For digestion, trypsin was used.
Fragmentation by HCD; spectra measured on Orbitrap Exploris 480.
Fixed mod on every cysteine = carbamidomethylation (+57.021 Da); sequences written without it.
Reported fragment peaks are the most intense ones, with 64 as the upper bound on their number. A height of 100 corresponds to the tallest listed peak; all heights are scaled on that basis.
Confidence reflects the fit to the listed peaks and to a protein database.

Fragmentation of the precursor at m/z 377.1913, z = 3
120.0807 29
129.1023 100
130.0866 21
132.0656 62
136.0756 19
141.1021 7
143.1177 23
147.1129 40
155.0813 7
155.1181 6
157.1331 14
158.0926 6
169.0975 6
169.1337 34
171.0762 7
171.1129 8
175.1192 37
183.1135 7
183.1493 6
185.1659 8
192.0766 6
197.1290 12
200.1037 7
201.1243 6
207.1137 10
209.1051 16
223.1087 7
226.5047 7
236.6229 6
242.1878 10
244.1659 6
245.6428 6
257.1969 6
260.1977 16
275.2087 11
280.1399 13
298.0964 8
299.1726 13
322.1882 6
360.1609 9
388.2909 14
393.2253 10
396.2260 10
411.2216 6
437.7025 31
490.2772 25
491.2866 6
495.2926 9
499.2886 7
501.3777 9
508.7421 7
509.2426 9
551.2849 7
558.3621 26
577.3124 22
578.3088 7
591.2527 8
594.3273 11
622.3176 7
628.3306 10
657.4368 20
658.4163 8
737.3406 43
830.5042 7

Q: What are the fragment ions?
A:
m/z 737.3406: b7
m/z 175.1192: y1
m/z 437.7025: y7^2
m/z 120.0807: immonium F
m/z 490.2772: y4
m/z 577.3124: y5
m/z 157.1331: a2
m/z 280.1399: internal AAH
m/z 393.2253: b4
m/z 508.7421: y9^2
m/z 245.6428: y4^2
m/z 322.1882: y2
m/z 158.0926: y1-NH3

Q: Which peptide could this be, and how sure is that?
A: LAAHCSPAFR, probability 99%

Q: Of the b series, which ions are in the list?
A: b4 and b7.

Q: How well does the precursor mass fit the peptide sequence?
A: The theoretical m/z is 377.1906, which gives an error of +2.0 ppm.